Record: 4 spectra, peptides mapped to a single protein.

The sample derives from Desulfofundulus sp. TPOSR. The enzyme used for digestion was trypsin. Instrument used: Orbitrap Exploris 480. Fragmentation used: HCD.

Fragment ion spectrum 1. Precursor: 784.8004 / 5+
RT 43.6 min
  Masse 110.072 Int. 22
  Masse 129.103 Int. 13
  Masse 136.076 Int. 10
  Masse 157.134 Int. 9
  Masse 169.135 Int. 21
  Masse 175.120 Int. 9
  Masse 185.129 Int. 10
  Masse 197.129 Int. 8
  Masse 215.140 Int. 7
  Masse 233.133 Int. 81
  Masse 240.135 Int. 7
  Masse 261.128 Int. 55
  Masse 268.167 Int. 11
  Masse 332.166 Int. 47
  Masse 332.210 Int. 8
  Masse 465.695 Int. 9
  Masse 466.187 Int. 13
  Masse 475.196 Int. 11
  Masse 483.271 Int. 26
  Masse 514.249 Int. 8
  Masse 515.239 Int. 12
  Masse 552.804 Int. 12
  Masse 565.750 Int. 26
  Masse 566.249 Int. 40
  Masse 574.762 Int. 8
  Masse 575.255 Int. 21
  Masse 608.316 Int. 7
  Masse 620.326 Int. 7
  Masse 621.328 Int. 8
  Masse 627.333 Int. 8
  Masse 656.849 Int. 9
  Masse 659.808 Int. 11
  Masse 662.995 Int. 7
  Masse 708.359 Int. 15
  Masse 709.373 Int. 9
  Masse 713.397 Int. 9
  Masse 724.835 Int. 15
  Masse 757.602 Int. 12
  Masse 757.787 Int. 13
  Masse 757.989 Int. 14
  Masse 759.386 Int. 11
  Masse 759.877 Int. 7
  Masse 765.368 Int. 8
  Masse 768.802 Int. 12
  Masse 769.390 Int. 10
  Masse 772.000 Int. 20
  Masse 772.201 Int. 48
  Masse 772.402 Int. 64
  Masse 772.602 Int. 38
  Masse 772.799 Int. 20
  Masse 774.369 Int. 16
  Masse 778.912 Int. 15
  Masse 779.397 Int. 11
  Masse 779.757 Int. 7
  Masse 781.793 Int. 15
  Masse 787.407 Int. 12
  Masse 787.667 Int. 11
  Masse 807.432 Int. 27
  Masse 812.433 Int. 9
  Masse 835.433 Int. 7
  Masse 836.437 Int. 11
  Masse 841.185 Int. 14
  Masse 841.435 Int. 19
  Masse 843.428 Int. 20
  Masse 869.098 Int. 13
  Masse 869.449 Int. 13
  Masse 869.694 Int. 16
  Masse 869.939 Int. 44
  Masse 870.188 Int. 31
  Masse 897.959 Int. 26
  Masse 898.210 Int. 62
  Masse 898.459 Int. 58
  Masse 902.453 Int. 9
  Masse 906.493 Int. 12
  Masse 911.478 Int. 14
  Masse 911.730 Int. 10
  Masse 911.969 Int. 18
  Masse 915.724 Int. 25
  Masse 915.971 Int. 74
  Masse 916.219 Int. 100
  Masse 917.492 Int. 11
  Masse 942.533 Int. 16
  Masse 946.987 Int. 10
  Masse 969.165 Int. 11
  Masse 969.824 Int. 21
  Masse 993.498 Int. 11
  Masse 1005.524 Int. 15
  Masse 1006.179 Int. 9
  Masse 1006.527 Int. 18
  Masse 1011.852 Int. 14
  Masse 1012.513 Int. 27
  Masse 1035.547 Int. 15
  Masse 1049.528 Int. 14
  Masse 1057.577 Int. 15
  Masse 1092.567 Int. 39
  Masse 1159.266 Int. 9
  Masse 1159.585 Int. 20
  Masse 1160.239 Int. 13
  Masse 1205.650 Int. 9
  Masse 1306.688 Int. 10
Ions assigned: y1 +R (175.120); y4 +PNP (483.271); y5 +H (620.326); y7 +NT (835.433); y9 +GL (1005.524); y10++ +V (552.804); y11++ +H (621.328); y12++ +A (656.849); y13++ +I (713.397); y14++ +M (778.912); y15++ +E (843.428); y16++ +H (911.969); y16+++ (608.316); y17++ +Y (993.498); y25+++ (969.165); y26+++ +Q (1011.852); y30+++ (1159.266); b2 +M[+15.9949]L (261.128); b3 +A (332.166); b7 (774.369); b18++ (1049.528); b2-CH4SO (197.129); b3-CH4SO (268.167); b8-H2O (869.449); a2 (233.133); p-CH4SO^5 (772.000); immonium H (110.072); immonium Y (136.076); p-CH4SO^5 isotope (772.201); p-CH4SO^5 2nd isotope (772.402); p-CH4SO^5 3rd isotope (772.602); y9 isotope (1006.527)
Interpretation: M[+15.9949]LALDDVIQTTVKDEFVYHEMIAHVGLNTHPNPR (99%)

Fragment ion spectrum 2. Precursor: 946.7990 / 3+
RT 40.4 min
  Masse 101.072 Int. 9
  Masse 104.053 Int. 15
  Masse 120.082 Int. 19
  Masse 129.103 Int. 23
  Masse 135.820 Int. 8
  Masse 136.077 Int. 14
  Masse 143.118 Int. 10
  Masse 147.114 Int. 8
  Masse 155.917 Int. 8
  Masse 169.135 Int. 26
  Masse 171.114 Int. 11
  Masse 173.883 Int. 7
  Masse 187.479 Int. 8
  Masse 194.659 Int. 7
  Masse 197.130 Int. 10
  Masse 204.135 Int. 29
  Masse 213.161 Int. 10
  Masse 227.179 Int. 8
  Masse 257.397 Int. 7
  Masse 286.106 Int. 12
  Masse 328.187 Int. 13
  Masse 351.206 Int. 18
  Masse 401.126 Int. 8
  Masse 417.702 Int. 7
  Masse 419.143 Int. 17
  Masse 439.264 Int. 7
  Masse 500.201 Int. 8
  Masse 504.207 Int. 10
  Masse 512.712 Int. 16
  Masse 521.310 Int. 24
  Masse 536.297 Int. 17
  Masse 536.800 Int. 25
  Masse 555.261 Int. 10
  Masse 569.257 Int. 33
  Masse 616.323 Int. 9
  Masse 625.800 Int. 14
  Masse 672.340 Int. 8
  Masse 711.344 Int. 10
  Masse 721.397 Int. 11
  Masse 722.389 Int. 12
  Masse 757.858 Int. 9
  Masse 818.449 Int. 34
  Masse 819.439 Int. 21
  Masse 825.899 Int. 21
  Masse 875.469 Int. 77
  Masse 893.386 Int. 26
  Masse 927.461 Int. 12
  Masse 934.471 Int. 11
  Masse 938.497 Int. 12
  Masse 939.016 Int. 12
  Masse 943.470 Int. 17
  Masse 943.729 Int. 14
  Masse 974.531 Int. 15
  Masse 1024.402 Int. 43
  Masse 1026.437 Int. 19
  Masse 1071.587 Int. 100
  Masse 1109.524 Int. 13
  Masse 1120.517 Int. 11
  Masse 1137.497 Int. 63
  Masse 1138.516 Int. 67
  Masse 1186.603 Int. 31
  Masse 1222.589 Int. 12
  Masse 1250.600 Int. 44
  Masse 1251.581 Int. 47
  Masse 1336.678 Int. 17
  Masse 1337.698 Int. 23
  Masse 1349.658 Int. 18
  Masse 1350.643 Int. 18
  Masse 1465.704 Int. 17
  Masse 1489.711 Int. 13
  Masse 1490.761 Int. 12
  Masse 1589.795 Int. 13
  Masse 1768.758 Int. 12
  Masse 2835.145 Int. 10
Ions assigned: y1 +K (147.114); y2 +G (204.135); y3 +F (351.206); y5 +GL (521.310); y7 +AE (721.397); y8 +P (818.449); y9 +G (875.469); y10 +V (974.531); y11 +P (1071.587); y11++ (536.297); y12 +D (1186.603); y15 +DST (1489.711); b7 (893.386); b8 +M (1024.402); b8++ (512.712); b9 +I (1137.497); b9++ (569.257); b10 +I (1250.600); b10++ (625.800); b11 +V (1349.658); y1-H2O (129.103); b8-NH3++ (504.207); a10 (1222.589); internal GL-CO (143.118); internal PV-CO (169.135); internal GL (171.114); internal PV (197.130); internal IV (213.161); internal II (227.179); internal IVD (328.187); internal DSTD (419.143); immonium M (104.053); immonium F (120.082); immonium Y (136.077)
Interpretation: ENRNTYDMIIVDSTDPVGPAEGLFGK (99%)

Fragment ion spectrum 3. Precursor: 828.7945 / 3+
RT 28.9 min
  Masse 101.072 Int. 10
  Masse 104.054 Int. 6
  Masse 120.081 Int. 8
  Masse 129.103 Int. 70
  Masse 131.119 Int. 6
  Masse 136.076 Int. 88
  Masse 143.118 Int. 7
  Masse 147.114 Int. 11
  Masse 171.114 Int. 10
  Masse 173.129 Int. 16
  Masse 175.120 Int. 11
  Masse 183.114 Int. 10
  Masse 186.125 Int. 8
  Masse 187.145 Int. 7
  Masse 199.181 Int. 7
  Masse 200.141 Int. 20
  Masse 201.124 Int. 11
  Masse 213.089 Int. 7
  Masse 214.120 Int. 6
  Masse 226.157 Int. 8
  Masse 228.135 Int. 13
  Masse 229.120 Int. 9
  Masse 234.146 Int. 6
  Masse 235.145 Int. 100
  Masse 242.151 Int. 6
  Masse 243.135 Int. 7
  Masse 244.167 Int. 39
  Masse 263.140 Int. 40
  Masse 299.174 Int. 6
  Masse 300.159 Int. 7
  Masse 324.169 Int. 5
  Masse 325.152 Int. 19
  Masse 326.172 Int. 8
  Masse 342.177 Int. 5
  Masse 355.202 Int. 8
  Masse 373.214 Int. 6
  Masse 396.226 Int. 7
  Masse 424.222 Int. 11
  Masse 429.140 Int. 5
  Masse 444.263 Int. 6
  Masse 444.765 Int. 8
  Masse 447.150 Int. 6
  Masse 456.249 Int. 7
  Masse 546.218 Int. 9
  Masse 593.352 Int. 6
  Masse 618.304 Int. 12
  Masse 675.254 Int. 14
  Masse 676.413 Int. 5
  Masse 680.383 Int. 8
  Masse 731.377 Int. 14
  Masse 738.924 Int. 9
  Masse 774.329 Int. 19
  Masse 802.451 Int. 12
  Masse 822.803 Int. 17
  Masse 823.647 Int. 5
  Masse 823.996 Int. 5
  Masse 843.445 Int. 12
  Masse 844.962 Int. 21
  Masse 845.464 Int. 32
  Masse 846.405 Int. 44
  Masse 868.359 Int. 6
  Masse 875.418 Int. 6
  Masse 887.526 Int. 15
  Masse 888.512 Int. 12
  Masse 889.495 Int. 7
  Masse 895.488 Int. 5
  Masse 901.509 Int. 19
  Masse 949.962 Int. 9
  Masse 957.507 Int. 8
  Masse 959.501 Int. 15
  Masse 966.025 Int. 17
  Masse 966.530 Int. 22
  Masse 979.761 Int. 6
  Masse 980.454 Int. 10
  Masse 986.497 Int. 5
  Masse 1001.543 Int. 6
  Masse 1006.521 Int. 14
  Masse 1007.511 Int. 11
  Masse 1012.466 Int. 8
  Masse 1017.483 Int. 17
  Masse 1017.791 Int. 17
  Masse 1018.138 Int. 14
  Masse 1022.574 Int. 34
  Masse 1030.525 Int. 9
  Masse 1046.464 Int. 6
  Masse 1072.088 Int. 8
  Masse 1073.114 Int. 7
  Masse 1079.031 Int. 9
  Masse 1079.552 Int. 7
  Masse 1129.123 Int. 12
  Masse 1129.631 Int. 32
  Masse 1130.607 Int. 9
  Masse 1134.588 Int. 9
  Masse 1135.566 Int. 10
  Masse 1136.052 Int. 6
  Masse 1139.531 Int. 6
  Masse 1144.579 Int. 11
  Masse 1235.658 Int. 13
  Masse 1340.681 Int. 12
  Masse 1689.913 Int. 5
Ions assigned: y1 +R (175.120); y5 (593.352); y6 +S (680.383); y7 +Y (843.445); y8 +Y (1006.521); y9 +K (1134.588); y10 +T (1235.658); y12++ +LK (738.924); y14++ +PD (844.962); y15++ +L (901.509); y16++ +E (966.025); y17++ +L (1022.574); y18++ +V (1072.088); y19++ +N (1129.123); b2 +QV (228.135); b3 +N (342.177); y16-NH3++ (957.507); b3-H2O (324.169); b3-NH3 (325.152); b4-NH3 (424.222); a1 (101.072); a2 (200.141); p-H2O+++ (822.803); internal LPD (326.172); internal NVLE (456.249); immonium Y (136.076); y14++ isotope (845.464); y16++ isotope (966.530)
Interpretation: QVNVLELPDLKTKYYSPAIHR (99%)

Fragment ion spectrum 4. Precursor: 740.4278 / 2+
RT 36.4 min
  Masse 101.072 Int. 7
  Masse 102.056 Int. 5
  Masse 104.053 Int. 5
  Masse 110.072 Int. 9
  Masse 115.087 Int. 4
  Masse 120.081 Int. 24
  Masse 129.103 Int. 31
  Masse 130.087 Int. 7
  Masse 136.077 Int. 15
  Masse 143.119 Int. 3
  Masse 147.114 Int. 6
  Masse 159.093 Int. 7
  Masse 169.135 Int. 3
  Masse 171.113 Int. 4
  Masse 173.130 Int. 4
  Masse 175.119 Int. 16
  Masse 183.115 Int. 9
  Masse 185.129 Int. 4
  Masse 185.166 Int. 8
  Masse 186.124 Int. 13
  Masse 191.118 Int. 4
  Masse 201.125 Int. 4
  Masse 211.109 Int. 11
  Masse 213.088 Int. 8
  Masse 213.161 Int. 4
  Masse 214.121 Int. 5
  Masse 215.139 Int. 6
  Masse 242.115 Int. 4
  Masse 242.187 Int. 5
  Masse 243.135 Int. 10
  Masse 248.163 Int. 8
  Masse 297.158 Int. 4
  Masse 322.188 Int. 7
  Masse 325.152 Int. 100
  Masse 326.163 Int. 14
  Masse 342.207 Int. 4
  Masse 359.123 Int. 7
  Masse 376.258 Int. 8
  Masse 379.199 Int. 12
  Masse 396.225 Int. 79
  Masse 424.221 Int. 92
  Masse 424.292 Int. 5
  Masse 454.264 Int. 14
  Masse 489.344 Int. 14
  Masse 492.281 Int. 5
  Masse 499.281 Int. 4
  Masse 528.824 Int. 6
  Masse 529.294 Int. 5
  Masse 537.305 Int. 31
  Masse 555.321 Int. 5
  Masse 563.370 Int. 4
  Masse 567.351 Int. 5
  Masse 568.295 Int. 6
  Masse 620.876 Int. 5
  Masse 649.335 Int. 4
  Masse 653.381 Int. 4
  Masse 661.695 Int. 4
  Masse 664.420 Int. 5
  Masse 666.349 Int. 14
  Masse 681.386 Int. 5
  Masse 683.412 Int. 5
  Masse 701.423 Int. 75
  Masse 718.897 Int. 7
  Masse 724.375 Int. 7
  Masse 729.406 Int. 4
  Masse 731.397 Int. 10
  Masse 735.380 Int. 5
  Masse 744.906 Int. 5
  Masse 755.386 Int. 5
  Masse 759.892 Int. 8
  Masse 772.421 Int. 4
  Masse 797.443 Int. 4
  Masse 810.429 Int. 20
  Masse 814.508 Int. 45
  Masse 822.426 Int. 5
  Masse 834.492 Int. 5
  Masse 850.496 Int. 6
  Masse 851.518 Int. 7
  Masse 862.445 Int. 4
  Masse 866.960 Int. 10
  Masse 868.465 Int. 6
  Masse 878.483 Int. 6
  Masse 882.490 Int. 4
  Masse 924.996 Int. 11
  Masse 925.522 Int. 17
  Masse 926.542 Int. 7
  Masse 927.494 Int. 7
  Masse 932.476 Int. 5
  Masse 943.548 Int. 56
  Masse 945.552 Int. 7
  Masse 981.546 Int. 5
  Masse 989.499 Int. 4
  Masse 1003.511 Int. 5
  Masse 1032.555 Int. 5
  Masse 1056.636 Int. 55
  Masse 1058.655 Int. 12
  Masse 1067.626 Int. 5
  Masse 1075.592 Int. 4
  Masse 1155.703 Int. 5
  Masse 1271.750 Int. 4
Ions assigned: y1 +K (147.114); y2 +T (248.163); y3 +K (376.258); y4 +L (489.344); y6 +PD (701.423); y7 +L (814.508); y8 +E (943.548); y9 +L (1056.636); y9++ (528.824); y10 +V (1155.703); b2 +[-17.0265]-QV (211.109); b3 +N (325.152); b4 +V (424.221); b5 +L (537.305); b6 +E (666.349); y1-H2O (129.103); y1-NH3 (130.087); y6-H2O (683.412); y6-H2O++ (342.207); a2 (183.115); a3 (297.158); a4 (396.225); internal VL-CO (185.166); internal VN-CO (186.124); internal PD (213.088); internal VL (213.161); internal VN (214.121); internal LE-CO (215.139); internal LK (242.187); internal LE (243.135); immonium Q (101.072); immonium E (102.056)
Interpretation: [-17.0265]-QVNVLELPDLKTK (99%)

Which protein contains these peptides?
Polyamine aminopropyltransferase (speE, A0A1M6L4E5, Desulfofundulus thermosubterraneus).

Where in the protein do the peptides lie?
MLALDDVIQTTVKDEFVYHEMIAHVGLNTHPNPR (44-77), ENRNTYDMIIVDSTDPVGPAEGLFGK (144-169), QVNVLELPDLKTK (241-253), QVNVLELPDLKTKYYSPAIHR (241-261).

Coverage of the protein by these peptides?
81/277 residues (29%).